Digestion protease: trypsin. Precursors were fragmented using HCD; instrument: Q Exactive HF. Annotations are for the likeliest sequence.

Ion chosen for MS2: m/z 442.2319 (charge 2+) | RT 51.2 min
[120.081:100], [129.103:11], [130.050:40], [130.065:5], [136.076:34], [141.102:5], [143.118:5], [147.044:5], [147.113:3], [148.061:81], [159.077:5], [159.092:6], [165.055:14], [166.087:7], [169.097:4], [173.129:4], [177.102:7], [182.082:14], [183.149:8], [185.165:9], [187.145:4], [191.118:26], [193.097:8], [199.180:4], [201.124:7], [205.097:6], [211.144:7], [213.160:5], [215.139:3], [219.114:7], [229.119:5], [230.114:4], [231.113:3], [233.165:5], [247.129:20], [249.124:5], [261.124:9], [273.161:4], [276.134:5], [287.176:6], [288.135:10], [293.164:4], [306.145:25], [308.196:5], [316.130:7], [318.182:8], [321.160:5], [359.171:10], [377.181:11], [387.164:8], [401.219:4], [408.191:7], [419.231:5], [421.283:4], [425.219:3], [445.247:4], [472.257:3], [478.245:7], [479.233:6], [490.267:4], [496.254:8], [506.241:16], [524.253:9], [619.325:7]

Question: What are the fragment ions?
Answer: 120.081 (imm F), 130.050 (y1-18), 148.061 (y1), 159.077 (internal TG), 177.102 (internal GF-28), 185.165 (internal IV-28), 191.118 (a2), 205.097 (internal GF), 213.160 (internal IV), 219.114 (b2), 229.119 (y2-18), 231.113 (internal FT-18), 247.129 (y2), 249.124 (internal FT), 288.135 (internal FTG-18), 306.145 (internal FTG), 318.182 (internal GFI), 359.171 (b4-18), 377.181 (b4), 419.231 (internal TGFI), 496.254 (a5), 506.241 (b5-18), 524.253 (b5), 619.325 (b6-18)

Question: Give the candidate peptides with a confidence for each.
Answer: AFTGFIVE (95%)

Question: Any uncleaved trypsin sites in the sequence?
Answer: No.

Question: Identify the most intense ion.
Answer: Assignment for m/z 120.081: imm F, i.e. the immonium ion of phenylalanine.

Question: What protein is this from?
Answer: Medium-chain specific acyl-CoA dehydrogenase, mitochondrial (Acadm, P45952), residues 218 to 225.

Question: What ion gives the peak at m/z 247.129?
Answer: Ion: y2. m/z: 247.129. Corresponds to the last 2 residues (VE), charge 1+.